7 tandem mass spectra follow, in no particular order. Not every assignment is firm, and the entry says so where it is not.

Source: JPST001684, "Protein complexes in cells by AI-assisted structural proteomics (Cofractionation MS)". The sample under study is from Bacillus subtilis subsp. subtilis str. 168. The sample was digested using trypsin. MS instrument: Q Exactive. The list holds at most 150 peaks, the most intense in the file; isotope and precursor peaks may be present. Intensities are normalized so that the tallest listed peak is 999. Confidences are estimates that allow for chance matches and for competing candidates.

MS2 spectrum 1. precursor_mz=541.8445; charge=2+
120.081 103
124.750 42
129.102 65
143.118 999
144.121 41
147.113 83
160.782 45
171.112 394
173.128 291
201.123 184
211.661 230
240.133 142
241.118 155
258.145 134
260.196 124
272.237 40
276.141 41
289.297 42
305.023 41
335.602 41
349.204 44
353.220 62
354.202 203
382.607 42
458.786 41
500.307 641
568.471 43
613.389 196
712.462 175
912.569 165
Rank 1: none found

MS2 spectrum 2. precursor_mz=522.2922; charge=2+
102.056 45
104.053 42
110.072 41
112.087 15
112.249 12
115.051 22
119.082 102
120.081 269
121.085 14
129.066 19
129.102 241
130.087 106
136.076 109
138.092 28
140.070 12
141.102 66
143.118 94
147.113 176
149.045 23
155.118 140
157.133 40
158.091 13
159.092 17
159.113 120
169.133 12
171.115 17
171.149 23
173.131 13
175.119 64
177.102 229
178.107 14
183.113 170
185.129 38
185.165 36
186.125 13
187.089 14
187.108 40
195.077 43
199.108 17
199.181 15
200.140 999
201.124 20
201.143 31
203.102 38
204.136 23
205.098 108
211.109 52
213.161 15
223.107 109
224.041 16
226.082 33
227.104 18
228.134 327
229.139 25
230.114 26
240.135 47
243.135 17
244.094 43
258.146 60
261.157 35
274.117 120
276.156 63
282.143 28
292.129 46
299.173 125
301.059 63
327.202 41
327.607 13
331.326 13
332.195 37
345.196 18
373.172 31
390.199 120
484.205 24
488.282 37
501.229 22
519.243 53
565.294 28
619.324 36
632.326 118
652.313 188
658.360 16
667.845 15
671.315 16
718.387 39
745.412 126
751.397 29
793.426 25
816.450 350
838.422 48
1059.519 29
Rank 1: NLALLENEK
Assignment confidence: 99%
Alternative assignments: none
Molecular formula: C45H78N12O16 | Precursor mass error: +3.8 ppm | Protein's organism: Bacillus subtilis | Order taken from the database: N1-L2
Ions assigned:
102.056 immonium E
129.102 y_1-H2O
130.087 y_1-NH3
147.113 y_1
157.133 int(LA-CO)
185.129 int(LA)
200.140 a_2
201.143 a_2 13C
211.109 b_2-NH3
226.082 int(EN-H2O)
228.134 b_2
229.139 b_2 13C
243.135 int(LE)
244.094 int(EN)
258.146 y_2-H2O
276.156 y_2
282.143 b_3-NH3
299.173 b_3
373.172 y_3-NH3
390.199 y_3
501.229 y_4-H2O
519.243 y_4
632.326 y_5
745.412 y_6
751.397 b_7-NH3
816.450 y_7

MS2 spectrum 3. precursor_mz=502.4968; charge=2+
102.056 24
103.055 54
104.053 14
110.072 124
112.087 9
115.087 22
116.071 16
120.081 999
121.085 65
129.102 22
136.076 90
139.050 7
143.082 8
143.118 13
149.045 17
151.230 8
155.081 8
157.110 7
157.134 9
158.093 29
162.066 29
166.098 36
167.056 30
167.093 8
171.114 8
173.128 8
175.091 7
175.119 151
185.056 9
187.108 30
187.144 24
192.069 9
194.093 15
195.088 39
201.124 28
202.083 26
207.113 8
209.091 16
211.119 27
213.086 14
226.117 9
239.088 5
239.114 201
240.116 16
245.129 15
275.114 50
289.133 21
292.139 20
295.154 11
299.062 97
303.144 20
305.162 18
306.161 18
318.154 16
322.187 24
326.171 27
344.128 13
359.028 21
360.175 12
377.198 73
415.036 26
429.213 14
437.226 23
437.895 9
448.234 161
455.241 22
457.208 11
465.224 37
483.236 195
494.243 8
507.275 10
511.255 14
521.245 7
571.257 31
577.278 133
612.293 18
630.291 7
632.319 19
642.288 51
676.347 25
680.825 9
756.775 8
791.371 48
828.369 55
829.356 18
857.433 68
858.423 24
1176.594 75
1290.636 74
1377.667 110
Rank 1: unknown

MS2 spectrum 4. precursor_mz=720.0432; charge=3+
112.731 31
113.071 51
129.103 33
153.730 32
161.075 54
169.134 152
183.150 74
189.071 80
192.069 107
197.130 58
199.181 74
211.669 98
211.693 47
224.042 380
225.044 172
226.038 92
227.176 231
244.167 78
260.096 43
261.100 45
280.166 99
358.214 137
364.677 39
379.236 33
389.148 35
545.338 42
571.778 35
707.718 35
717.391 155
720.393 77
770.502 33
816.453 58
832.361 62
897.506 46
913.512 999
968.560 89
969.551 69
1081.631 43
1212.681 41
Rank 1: no reliable match

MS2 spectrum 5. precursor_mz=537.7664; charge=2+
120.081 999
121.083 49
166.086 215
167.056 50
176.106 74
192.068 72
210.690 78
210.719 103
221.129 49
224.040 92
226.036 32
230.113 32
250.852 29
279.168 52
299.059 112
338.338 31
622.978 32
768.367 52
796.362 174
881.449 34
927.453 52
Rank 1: FYKSTDWK
Assignment confidence: 30%
Alternative assignments: none
Ions assigned:
120.081 immonium F
121.083 immonium F 13C
927.453 y_7

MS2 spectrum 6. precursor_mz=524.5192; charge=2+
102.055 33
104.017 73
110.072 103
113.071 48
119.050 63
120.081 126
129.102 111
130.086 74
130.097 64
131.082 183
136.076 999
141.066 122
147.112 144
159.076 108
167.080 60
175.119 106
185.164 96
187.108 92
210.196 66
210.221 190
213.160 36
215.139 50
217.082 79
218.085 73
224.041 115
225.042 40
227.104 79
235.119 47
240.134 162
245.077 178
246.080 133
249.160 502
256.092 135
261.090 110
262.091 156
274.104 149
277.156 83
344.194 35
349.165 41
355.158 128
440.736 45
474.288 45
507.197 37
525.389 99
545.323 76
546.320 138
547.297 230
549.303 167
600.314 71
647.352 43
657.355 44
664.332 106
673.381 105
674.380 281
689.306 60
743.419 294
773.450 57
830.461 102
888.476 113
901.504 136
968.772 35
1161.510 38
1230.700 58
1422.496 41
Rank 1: no confident match

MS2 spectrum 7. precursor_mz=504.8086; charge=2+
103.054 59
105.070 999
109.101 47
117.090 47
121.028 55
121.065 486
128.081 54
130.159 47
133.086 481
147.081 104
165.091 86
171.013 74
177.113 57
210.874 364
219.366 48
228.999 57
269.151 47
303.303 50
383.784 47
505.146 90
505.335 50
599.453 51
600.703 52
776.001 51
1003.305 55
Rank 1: unknown